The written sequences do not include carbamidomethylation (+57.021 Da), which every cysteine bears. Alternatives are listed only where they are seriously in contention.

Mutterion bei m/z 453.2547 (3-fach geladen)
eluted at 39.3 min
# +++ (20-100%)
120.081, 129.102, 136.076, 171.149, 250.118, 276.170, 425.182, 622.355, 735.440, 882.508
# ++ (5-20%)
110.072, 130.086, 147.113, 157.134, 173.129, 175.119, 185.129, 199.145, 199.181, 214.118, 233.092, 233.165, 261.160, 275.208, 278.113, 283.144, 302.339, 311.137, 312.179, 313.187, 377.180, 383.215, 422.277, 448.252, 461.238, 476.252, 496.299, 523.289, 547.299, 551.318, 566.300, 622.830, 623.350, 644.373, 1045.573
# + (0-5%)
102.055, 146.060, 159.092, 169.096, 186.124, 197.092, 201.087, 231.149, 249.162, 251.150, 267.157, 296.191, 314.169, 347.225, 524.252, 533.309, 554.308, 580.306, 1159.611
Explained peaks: 102.055 [imm E] | 120.081 [imm F] | 129.102 [y1-H2O+] | 130.086 [y1-NH3+] | 136.076 [imm Y] | 147.113 [y1+] | 157.134 [internal IA-CO] | 171.149 [a2+] | 185.129 [internal IA] | 186.124 [internal VN-CO] | 199.145 [b2+] | 201.087 [internal AE] | 214.118 [internal VN] | 233.165 [internal FI-CO] | 250.118 [internal NY-CO] | 261.160 [internal FI] | 267.157 [y4-H2O++] | 275.208 [y2+] | 276.170 [internal FK] | 278.113 [internal NY] | 283.144 [internal YF-CO] | 311.137 [internal YF] | 313.187 [b3+] | 314.169 [internal IAE] | 377.180 [internal VNY] | 422.277 [y3+] | 425.182 [internal NYF] | 448.252 [a4+] | 461.238 [internal FIAE] | 476.252 [b4+] | 523.289 [y8++] | 524.252 [internal VNYF] | 533.309 [y4-H2O+] | 551.318 [y4+] | 580.306 [y9++] | 622.355 [y5+] | 735.440 [y6+] | 882.508 [y7+] | 1045.573 [y8+] | 1159.611 [y9+]
Putative IDs:
#1 VVNYFIAEFKK (confidence 99%)
Mods: none | Precursor error: -1.4 ppm | Cleavages seen: 9 of 10 | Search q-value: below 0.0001 | Observed mass: 1356.742 Da

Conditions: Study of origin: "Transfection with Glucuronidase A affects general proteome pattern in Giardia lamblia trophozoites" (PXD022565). Sample organism: Giardia duodenalis assemblage B. Trophozoite pellets lysed in 8 M urea, reduced, alkylated, acetone precipitated, trypsin digested; 500 ng injected in triplicate on EASY-nLC 1000 C18 60 min gradient, Q Exactive HF, top-15 data-dependent acquisition. Conditions of this sample: strain: WBC6; material: trophozoites; genotype: wild type (untransfected); medium: modified TYI-S-33. Enzyme used for proteolysis: trypsin. Spectra were acquired by HCD fragmentation; the instrument was Q Exactive HF.